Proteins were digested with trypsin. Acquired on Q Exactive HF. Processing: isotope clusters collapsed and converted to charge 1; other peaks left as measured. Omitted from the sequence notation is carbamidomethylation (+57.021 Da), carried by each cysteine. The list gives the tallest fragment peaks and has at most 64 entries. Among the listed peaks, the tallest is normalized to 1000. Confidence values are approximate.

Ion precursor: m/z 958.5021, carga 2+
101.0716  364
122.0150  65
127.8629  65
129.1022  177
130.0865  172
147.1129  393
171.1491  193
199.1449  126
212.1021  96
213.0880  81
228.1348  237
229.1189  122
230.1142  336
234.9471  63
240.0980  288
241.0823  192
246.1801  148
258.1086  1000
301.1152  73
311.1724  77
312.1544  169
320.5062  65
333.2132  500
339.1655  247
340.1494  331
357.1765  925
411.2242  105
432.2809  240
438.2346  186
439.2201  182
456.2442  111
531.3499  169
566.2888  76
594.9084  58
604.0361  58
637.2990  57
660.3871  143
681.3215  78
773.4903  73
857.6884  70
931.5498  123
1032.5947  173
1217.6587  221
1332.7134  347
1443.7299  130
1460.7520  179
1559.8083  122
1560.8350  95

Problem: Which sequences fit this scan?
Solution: QEVVQN[Deamidated]GQTGTIEVVSVK (prob. 0.98)

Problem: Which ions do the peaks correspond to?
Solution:
b2 258.1086
b3 357.1765
y3 333.2132
y1 147.1129
a1 101.0716
y13 1332.7134
a2 230.1142
b3-NH3 340.1494
b2-H2O 240.0980
b3-H2O 339.1655
y4 432.2809
internal-VQ 228.1348
y12 1217.6587
internal-VV-CO 171.1491
b2-NH3 241.0823
b4-H2O 438.2346
b4-NH3 439.2201
y14 1460.7520
y1-H2O 129.1022
y10 1032.5947
y1-NH3 130.0865
y5 531.3499
y2 246.1801
y6 660.3871
y14-NH3 1443.7299
internal-VV 199.1449
y9 931.5498
y15 1559.8083
internal-EV 229.1189
b4 456.2442
b6-H2O 681.3215
b5-H2O 566.2888
internal-QN[Deamidated]G 301.1152
y7 773.4903